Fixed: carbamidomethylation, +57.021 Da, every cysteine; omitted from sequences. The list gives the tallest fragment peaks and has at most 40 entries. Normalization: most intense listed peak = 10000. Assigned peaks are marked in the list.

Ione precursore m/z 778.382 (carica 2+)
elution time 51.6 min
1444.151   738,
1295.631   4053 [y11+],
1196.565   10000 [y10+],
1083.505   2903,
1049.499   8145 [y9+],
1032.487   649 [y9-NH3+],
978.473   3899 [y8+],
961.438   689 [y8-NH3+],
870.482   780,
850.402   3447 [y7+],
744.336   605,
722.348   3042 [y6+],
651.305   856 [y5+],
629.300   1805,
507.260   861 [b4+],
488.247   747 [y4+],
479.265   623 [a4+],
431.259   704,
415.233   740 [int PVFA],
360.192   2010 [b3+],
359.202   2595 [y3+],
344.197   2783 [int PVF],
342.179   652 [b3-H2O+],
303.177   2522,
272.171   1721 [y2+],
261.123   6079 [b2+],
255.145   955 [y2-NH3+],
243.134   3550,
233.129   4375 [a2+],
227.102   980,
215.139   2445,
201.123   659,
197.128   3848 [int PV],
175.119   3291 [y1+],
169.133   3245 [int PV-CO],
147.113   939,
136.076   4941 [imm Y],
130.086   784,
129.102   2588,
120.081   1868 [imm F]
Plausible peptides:
#1 YPVFAQQAYESPR | almost certain, 99%
Mods: none
Chemical formula: C72H102N18O21
Explained intensity: 78%
Observed mass: 1554.749 Da
Residues whose order the peaks leave open: Y1-P2

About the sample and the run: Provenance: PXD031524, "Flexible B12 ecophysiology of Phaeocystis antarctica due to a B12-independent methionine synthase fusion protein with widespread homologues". Biological source: Phaeocystis antarctica. The peptides come from proteins digested with trypsin. The instrument in this experiment was Q Exactive.